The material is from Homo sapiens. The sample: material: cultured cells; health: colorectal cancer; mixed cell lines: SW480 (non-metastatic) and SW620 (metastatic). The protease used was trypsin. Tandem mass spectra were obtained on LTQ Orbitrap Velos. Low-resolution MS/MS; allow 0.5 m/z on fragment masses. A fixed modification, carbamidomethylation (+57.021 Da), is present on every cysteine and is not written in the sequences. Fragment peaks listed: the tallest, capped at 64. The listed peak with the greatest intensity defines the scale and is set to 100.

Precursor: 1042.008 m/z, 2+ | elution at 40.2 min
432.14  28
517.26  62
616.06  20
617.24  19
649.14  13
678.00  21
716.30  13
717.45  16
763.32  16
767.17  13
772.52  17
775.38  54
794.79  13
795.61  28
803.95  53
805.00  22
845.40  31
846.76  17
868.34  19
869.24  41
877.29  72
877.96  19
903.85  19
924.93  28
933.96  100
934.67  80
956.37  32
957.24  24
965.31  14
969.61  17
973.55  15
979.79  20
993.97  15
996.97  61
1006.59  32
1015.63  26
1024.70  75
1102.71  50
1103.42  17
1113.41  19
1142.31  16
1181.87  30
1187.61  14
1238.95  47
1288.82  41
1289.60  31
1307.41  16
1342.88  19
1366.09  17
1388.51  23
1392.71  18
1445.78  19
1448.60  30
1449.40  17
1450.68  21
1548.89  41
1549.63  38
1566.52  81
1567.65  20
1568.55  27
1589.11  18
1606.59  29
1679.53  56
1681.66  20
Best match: SEIFGTCGEEQKTVLQEK, 0.99
Chemical formula: C88H143N23O33S
Protein's organism: Homo sapiens
Order not fixed by the main ion series: S1-E2, G8-E9, T13-V14, Q16-K18
Assignments:
| m/z | ion |
|---|---|
| 933.96 | y16(2+) |
| 1566.52 | b14 |
| 877.29 | y15(2+) |
| 517.26 | y4 |
| 1679.53 | b15 |
| 775.38 | y13(2+) |
| 803.95 | y14(2+) |
| 1102.71 | y9 |
| 1288.82 | y11 |
| 1549.63 | y13 |
| 845.40 | y7 |
| 1448.60 | y12 |
| 1606.59 | y14 |
| 1567.65 | b14 iso1 |
| 616.06 | y5 or y10(2+) |
| 1449.40 | y12 iso1 |
| 717.45 | y6 |
| 973.55 | y8 |
| 767.17 | a7 |